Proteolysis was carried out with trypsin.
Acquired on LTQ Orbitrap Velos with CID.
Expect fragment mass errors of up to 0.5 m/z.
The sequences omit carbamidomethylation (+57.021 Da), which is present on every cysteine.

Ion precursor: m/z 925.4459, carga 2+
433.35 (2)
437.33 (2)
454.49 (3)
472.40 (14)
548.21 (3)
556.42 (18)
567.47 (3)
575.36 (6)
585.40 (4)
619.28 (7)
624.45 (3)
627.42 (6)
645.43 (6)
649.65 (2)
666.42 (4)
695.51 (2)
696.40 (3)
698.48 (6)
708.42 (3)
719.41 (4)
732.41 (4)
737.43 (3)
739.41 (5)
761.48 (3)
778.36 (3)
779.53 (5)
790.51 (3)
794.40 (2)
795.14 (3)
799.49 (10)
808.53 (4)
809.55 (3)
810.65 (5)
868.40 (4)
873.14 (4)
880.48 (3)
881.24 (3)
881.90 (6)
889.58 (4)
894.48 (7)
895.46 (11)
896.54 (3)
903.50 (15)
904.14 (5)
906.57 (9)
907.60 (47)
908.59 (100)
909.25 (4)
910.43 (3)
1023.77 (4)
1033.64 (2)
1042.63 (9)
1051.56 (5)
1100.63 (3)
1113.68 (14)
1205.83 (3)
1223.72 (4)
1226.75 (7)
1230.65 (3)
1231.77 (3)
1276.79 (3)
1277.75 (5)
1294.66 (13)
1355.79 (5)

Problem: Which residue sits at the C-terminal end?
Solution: Lysine, K.

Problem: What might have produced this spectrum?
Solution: MYTVEIANEGDAPAQLK (confidence 99%)

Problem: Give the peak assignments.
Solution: y5 at 556.42, b5 at 624.45, y6 at 627.42, b6-H2O at 719.41, b6 at 737.43, b7-H2O at 790.51, y8 at 799.49, b7 at 808.53, b7 isotope at 809.55, a8 at 894.48, b9-H2O at 1033.64, y10 at 1042.63, b9 at 1051.56, y11 at 1113.68, b11 at 1223.72, y12 at 1226.75, b12 at 1294.66, y13 at 1355.79

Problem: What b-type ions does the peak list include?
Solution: b5, b6, b7, b9, b11 and b12.

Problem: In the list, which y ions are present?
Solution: y5, y6, y8, y10, y11, y12 and y13.